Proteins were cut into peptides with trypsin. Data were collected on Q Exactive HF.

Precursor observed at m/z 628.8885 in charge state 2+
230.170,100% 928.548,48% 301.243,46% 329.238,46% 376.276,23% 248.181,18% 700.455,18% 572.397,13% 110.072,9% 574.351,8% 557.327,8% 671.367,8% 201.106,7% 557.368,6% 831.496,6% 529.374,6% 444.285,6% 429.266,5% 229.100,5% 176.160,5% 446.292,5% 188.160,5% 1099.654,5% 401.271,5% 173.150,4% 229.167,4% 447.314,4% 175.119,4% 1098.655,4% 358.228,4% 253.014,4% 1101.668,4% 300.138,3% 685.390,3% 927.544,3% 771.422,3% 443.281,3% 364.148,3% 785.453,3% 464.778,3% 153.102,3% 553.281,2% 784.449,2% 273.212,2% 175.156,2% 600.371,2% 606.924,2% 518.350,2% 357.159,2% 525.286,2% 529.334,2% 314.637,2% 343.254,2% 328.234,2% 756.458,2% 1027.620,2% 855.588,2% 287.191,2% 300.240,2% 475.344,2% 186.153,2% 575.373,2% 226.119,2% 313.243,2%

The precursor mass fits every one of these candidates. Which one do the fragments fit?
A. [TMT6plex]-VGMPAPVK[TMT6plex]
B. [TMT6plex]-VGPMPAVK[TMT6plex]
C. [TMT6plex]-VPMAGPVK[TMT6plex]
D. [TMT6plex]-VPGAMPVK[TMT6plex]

Pick C, [TMT6plex]-VPMAGPVK[TMT6plex].

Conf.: very strong, 99%
Ion assignments:
201.106	internal PM-CO
226.119	internal AGP
229.100	internal PM
230.170	intact tag
300.138	internal PMA
301.243	a1
329.238	b1
357.159	internal PMAG
376.276	y1
464.778	y7^2
475.344	y2
529.334	a3
553.281	internal PMAGPV
557.327	b3
572.397	y3
685.390	b5
700.455	y5
831.496	y6
928.548	y7